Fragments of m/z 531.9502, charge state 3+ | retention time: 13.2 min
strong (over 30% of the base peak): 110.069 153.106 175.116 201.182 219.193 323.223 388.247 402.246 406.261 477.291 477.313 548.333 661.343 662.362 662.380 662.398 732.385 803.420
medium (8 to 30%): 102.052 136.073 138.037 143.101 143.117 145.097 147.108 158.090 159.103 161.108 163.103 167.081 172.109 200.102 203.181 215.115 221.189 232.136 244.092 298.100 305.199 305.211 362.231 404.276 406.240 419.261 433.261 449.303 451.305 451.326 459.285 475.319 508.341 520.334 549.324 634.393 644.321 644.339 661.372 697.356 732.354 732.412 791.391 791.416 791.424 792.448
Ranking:
  [+304.2054]-TAANEAAQMGIGR: 99%
Mods: an iTRAQ 8-plex tag on the N-terminus
Chemical formula: C58[13C]7H112N21[15N]O22S
Theoretical neutral mass: 1592.8247 Da
Mass error: +2.5 ppm
Backbone bonds with an ion: 10 of 12
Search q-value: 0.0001
Measured neutral mass: 1592.829 Da
Residues the ladder does not order: Q8-M9, G10-I11
Annotation: y1-NH3 158.090 | int. AQ-CO 172.109 | y1 175.116 | int. AQ 200.102 | y2-NH3 215.115 | y2 232.136 | int. NE 244.092 | whole tag 305.211 | y4 402.246 | b1 406.261 | a2 449.303 | b2-H2O 459.285 | b2 477.291 | a3 520.334 | b3 548.333 | y6-NH3 644.321 | y6 661.343 | b4 662.380 | y7 732.385 | b5 791.424 | y8 803.420

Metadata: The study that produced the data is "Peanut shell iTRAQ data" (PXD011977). Derived from Arachis hypogaea. Sample conditions: run type: fraction series; material: shell; extract: high-pH reversed-phase peptide fraction; itraq channels: mixed treatment conditions. Digestion enzyme: trypsin. The data come from TripleTOF 5600.